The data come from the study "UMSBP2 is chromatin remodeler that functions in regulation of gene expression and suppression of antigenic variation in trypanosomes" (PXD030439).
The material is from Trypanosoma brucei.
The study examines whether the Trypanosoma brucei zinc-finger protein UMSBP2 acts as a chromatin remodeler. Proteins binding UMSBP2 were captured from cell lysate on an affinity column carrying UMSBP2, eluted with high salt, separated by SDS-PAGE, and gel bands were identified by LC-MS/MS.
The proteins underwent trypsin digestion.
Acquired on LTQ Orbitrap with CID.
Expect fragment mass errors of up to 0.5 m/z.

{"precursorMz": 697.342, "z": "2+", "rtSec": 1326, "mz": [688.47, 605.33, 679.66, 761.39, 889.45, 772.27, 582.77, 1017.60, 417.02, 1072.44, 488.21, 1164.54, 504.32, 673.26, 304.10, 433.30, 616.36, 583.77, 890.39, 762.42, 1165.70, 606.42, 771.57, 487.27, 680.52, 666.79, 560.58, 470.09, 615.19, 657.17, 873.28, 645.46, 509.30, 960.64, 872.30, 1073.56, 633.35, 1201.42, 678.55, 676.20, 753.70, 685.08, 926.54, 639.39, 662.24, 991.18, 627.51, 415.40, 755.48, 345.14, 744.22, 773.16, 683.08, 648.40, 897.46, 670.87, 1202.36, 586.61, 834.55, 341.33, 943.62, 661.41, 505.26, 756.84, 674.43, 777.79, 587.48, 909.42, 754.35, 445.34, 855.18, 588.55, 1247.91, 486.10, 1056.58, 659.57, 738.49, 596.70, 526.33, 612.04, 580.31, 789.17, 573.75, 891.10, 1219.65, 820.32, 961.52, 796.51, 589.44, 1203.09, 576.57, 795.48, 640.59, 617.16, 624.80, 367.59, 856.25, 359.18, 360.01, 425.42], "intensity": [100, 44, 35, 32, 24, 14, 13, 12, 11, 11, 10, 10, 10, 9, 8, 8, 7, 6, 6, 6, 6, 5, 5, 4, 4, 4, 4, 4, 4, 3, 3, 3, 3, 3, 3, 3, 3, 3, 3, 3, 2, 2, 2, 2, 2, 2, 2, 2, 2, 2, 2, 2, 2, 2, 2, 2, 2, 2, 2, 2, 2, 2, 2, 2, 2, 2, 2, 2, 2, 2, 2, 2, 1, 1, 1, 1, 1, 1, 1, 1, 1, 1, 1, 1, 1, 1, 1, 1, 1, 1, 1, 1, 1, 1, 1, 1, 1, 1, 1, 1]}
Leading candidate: QTFGAQGVTAEER
Probability: 0.99
Modified residues: none
Molecular formula: C58H92N18O22
Protein: RNasePH-like protein exosome-associated protein 1 Rrp42 homologue (TbEAP1, Q4GYW4)
Protein positions: 124-136
Protein's organism: Trypanosoma brucei
Measured neutral mass: 1392.669 Da
Peak annotations: {"y2": 304.10, "b4-17": 417.02, "y3": 433.30, "b5-17": 488.21, "y4": 504.32, "y10(2+)": 509.30, "y11(2+)": 582.77, "y5": 605.33, "y5 13C": 606.42, "b6-18": 615.19, "b6-17": 616.36, "b6": 633.35, "b7-17": 673.26, "b7-17 13C": 674.43, "p-18(2+)": 688.47, "y7": 761.39, "y7 13C": 762.42, "b8-17": 772.27, "b8-17 13C": 773.16, "b9-17": 873.28, "y8": 889.45, "y9": 960.64, "y10": 1017.60, "b11-18": 1072.44, "y11": 1164.54, "y11 13C": 1165.70, "b12-18": 1201.42, "b12-18 13C": 1202.36}